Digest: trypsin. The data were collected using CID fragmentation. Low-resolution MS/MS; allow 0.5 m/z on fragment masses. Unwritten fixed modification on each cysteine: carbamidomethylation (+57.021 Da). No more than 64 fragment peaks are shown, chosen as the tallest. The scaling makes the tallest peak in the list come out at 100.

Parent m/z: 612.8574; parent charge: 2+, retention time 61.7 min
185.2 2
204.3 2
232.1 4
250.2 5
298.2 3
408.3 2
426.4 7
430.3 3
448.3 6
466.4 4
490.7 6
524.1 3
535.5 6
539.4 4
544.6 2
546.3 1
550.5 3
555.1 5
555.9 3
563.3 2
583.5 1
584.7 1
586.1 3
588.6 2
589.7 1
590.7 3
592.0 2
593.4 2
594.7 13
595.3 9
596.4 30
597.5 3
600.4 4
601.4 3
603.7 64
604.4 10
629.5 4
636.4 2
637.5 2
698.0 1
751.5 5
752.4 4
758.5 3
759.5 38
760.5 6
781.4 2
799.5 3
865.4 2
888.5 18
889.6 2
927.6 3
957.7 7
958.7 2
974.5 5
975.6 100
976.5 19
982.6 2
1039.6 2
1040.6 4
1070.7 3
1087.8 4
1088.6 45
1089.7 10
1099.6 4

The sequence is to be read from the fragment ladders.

Precursor m/z = 612.8574, charge = 2+, neutral mass = 1223.700 Da.

y series (read from the C-terminus; start 19.018, water plus a proton):
y ion 298.2: +279.2 = a gap, left open
y ion 426.4: +128.2 = K/Q
y ion 539.4: +113.0 = L/I
y ion 596.4: +57.0 = G
y ion 759.5: +163.1 = Y
y ion 888.5: +129.0 = E
y ion 975.6: +87.1 = S
y ion 1088.6: +113.0 = L/I
MH+ - last y ion: 136.1 = a gap, left open

b ladder (N-terminus first), start = proton (1.007):
b ion 250.2: +249.2 = a gap, left open
b ion 466.4: +216.2 = perhaps D + T, or E + S (order unknown)
b ion 629.5: +163.1 = Y
b ion 799.5: +170.0 = perhaps A + V, or G + L/I (order unknown)
b ion 927.6: +128.1 = K/Q
b ion 1040.6: +113.0 = L/I
Step from the last b ion to MH+ less water: 166.1 = a gap, left open

The steps fix {136.1}LSEYGL(K/Q)L{166.1}, where a mass stands for residues that they leave open. Any L could be I.

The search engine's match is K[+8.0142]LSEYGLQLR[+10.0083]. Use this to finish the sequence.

K[+8.0142] weighs 136.109, for the gap of 136.1.
R[+10.0083] weighs 166.109, for the gap of 166.1.
Peptide mass: 1223.699 Da (calculated).

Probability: 99%
Peak labels:
| m/z | ion |
|---|---|
| 250.2 | b2 |
| 298.2 | y2 |
| 426.4 | y3 |
| 448.3 | b4-H2O |
| 466.4 | b4 |
| 539.4 | y4 |
| 596.4 | y5 |
| 597.5 | y5 iso1 |
| 603.7 | precursor-H2O++ |
| 629.5 | b5 |
| 759.5 | y6 |
| 760.5 | y6 iso1 |
| 799.5 | b7 |
| 888.5 | y7 |
| 889.6 | y7 iso1 |
| 927.6 | b8 |
| 975.6 | y8 |
| 976.5 | y8 iso1 |
| 1040.6 | b9 |
| 1088.6 | y9 |
| 1089.7 | y9 iso1 |